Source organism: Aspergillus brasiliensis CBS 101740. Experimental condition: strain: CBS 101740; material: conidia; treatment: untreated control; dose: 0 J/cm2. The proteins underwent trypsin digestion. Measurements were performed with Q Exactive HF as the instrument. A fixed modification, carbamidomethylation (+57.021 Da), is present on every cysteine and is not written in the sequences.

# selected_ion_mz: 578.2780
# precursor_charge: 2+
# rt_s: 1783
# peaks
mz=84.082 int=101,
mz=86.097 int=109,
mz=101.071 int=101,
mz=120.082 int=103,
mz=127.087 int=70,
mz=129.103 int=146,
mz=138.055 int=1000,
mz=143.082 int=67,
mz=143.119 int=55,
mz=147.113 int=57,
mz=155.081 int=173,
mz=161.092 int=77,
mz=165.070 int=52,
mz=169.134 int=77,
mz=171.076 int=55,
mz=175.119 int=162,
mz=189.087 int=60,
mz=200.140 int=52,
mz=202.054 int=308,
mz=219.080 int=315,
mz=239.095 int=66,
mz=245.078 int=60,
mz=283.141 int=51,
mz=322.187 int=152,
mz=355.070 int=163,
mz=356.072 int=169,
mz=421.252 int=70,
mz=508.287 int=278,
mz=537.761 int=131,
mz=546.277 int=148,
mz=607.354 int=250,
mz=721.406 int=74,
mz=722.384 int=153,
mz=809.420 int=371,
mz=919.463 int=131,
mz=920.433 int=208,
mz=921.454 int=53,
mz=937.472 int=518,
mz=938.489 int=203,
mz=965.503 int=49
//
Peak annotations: 175.119 (y(1) +R); 322.187 (y(2) +F); 421.252 (y(3) +V); 508.287 (y(4) +S); 607.354 (y(5) +V); 722.384 (y(6) +D); 809.420 (y(7) +S); 937.472 (y(8) +Q); 219.080 (b(2) +AM(+15.99)); 919.463 (y(8)-H2O); 155.081 (b(2)-CH4SO); 283.141 (b(3)-CH4SO); 546.277 (prec-CH4SO^2); 101.071 (imm Q); 120.082 (imm F)
Candidate peptides:
#1 AM(+15.99)QSDVSVFR (confident, 99%)
Modifications: oxidation on M2
Chemical formula: C48H78N14O17S
Precursor mass error: +2.1 ppm
Matched intensity: 46%
Bonds covered: 8 of 9
Protein match: Succinate dehydrogenase [ubiquinone] flavoprotein subunit, mitochondrial (ASPBRDRAFT_71746, A0A1L9UVK9)
Protein positions: 517-526
Observed mass: 1154.541 Da